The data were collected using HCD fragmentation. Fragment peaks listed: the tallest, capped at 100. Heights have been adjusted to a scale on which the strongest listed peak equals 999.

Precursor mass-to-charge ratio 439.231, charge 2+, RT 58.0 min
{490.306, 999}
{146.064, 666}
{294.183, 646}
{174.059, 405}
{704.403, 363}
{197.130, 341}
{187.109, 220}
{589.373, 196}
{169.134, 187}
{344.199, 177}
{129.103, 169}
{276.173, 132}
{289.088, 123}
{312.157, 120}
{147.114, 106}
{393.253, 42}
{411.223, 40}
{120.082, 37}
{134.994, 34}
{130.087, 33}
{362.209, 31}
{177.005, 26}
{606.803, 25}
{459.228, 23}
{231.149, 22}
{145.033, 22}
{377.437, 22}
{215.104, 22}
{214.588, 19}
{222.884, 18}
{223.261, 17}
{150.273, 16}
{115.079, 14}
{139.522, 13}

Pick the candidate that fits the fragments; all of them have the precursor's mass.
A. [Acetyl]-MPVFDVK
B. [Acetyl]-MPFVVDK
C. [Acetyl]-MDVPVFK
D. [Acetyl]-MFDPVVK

Selected: C, [Acetyl]-MDVPVFK.

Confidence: secure, 99%
Assignments: y1 147.114, y2 294.183, y3 393.253, y4 490.306, y5 589.373, y6 704.403, b1 174.059, b2 289.088, y1-H2O 129.103, y1-NH3 130.087, y2-H2O 276.173, a1 146.064, int. VP-CO 169.134, int. DV-CO 187.109, int. VP 197.130, int. DV 215.104, int. DVP 312.157, int. PVF 344.199, int. DVPV 411.223, F immonium 120.082